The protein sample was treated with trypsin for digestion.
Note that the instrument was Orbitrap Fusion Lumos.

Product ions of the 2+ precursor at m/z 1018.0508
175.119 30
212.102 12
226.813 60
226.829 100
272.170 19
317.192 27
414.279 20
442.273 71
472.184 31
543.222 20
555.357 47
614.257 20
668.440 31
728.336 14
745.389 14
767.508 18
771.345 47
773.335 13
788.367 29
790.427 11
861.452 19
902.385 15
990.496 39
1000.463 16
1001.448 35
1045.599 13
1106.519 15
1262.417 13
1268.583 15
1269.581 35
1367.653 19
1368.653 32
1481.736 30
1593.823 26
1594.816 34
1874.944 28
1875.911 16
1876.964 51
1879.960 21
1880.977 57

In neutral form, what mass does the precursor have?
2034.087 Da; that is (m/z − 1.00728) times 2.

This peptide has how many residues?
A total of 15 residues.

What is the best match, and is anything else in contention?
(tmtpro)-HLIVYDEGNLFSAPR [high, 99%]

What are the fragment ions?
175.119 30 y(1)
212.102 12 n/a
226.813 60 n/a
226.829 100 n/a
272.170 19 y(2)
317.192 27 n/a
414.279 20 a(1)
442.273 71 b(1)
472.184 31 n/a
543.222 20 n/a
555.357 47 b(2)
614.257 20 n/a
668.440 31 b(3)
728.336 14 n/a
745.389 14 n/a
767.508 18 b(4)
771.345 47 n/a
773.335 13 n/a
788.367 29 n/a
790.427 11 n/a
861.452 19 y(8)
902.385 15 n/a
990.496 39 y(9)
1000.463 16 n/a
1001.448 35 n/a
1045.599 13 b(6)
1106.519 15 n/a
1262.417 13 n/a
1268.583 15 y(11)
1269.581 35 n/a
1367.653 19 y(12)
1368.653 32 y(12) isotope
1481.736 30 n/a
1593.823 26 y(14)
1594.816 34 y(14) isotope
1874.944 28 n/a
1875.911 16 n/a
1876.964 51 n/a
1879.960 21 n/a
1880.977 57 n/a

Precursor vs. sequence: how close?
Error in ppm: +0.6 (calculated m/z 1018.0502).

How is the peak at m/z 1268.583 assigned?
That peak, m/z 1268.583, is y(11): the last 11 residues (YDEGNLFSAPR), charge 1+.

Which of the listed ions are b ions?
b1, b2, b3, b4 and b6.